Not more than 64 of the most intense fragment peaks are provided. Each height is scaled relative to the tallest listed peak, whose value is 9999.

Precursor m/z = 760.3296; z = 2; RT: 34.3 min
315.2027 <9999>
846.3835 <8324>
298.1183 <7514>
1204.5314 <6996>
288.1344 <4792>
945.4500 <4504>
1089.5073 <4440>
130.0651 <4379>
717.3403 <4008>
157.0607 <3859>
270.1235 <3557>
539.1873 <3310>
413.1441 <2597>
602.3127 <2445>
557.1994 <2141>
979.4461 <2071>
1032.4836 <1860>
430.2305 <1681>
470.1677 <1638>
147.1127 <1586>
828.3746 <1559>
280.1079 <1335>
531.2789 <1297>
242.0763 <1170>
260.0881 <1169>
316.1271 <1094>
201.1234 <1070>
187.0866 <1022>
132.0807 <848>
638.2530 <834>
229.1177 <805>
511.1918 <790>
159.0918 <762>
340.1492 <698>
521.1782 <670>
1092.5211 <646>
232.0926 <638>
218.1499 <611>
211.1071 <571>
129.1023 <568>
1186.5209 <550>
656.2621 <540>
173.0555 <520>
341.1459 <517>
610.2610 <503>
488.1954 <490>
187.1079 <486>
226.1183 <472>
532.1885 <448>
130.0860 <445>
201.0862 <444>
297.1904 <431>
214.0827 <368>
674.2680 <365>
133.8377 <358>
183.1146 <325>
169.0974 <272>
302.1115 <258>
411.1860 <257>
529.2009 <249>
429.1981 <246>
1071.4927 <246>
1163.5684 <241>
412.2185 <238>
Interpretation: EWDGSVEDATDPAK
Conf.: almost certain
Elemental formula: C64H94N16O27; Calculated monoisotopic mass: 1518.6474 Da; Precursor mass error: -1.8 ppm; Intensity explained: 73%; Cleavages seen: 12 of 13; Source protein: Vitamin B12-dependent ribonucleotide reductase (Pden_1384, A1B1U1); Protein's organism: Paracoccus denitrificans; Measured neutral mass: 1518.645 Da
Fragment annotation:
129.10,y1-H2O
130.09,y1-NH3
147.11,y1
159.09,Imm-W
169.10,PA internal
173.06,DG internal
187.11,SV internal
201.12,y2-NH3
211.11,VE-H2O internal
218.15,y2
229.12,VE internal
242.08,DGS-H2O internal
260.09,DGS internal
288.13,a2
297.19,y3-H2O
298.12,b2-H2O
302.11,WD internal
315.20,y3
316.13,b2
412.22,y4-H2O
413.14,b3-H2O
430.23,y4
470.17,b4-H2O
531.28,y5
557.20,b5-H2O
602.31,y6
656.26,b6-H2O
717.34,y7
828.37,y8-H2O
846.38,y8
945.45,y9
1032.48,y10
1071.49,y11-H2O
1089.51,y11
1186.52,y12-H2O
1204.53,y12

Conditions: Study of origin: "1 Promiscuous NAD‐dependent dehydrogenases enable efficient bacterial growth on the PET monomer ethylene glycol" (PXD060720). The biological material was derived from Paracoccus denitrificans SD1. Experimental condition: material: cells. Proteolytic enzyme: trypsin. Instrument = Orbitrap Exploris 480; fragmentation = HCD.